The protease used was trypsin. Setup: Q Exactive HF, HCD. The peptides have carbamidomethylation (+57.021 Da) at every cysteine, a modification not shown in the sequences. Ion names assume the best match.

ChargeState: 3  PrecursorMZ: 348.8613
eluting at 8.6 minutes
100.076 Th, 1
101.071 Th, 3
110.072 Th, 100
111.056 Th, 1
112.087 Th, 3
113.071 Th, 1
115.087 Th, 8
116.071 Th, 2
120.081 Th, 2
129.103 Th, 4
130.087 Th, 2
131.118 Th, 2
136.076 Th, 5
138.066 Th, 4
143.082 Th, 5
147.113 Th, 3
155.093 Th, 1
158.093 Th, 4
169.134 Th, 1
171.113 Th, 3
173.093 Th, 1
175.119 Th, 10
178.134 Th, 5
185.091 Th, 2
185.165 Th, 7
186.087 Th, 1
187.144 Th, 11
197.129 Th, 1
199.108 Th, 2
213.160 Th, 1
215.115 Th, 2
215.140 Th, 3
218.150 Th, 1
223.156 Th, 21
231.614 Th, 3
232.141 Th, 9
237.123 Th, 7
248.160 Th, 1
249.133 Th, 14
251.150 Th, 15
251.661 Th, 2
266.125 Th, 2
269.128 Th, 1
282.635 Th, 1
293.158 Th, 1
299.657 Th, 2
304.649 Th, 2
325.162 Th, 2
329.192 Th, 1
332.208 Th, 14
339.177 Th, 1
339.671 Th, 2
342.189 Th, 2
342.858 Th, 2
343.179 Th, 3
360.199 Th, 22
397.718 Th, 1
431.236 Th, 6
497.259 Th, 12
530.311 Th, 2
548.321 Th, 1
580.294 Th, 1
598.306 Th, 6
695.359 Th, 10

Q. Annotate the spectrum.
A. y1 175.119, y2 232.141, y3 360.199, y4 497.259, y4^2 249.133, y5 598.306, y5^2 299.657, y6 695.359, y7^2 397.718, b2 251.150, b5 548.321, y1-NH3 158.093, y2-NH3 215.115, y3-H2O 342.189, y5-H2O 580.294, y6-H2O^2 339.177, y6-NH3^2 339.671, b3-H2O 332.208, b5-H2O 530.311, a2 223.156, prec-H2O^3 342.858, int. VP-CO 169.134, int. PT-CO 171.113, int. IV-CO 185.165, int. QG 186.087, int. VP 197.129, int. PT 199.108, int. IV 213.160, int. HQ 266.125, Imm-Q 101.071, Imm-H 110.072, Imm-R-NH3 112.087

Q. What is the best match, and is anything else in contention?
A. HIVPTHQGR
How sure: confident
Not ruled out: -

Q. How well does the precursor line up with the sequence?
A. Theory gives m/z 348.8614; the error is then -0.4 ppm.

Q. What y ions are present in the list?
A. y1, y2, y3, y4, y5, y6 and y7.

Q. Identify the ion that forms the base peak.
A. That peak, m/z 110.072, is Imm-H: the immonium ion of histidine.